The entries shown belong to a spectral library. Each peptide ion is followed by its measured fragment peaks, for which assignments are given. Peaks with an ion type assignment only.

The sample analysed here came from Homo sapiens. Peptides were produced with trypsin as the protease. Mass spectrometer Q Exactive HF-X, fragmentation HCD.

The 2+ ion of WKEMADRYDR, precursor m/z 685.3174
112.087; 4 "R-NH3 immonium"
159.091; 18 "W immonium"
175.119; 100 "y1"
298.155; 22 "b2-NH3"
315.180; 9 "b2"
435.197; 5 "y3-H2O"
444.224; 11 "b3"
453.210; 5 "y3"
463.710; 15 "y7^2"
528.232; 6 "y8^2"
591.297; 9 "y4-H2O"
592.280; 12 "y9^2"
609.310; 10 "y4"
676.313; 27 "precursor-H2O^2"
676.807; 50 "precursor-NH3^2"
733.332; 3 "a6"
761.326; 10 "b6"
778.346; 5 "y6-NH3"
909.380; 7 "y7-NH3"
1038.432; 15 "y8-NH3"
1195.516; 32 "b9"
Confidence: confident

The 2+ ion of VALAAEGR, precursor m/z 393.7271
72.081; 66 "V immonium"
84.045; 11 "E-H2O immonium"
86.097; 100 "L/I immonium"
102.055; 7 "E immonium"
112.087; 12 "R-NH3 immonium"
143.118; 64 "a2"
157.133; 9 "internal AL-CO"
158.092; 14 "y1-NH3"
171.112; 42 "b2"
175.119; 85 "y1"
185.128; 10 "internal AL"
232.139; 8 "y2"
284.196; 4 "b3"
385.207; 11 "internal LAAE"
432.219; 16 "y4"
503.255; 26 "y5"
616.337; 23 "y6"
687.375; 7 "y7"
Confidence: probable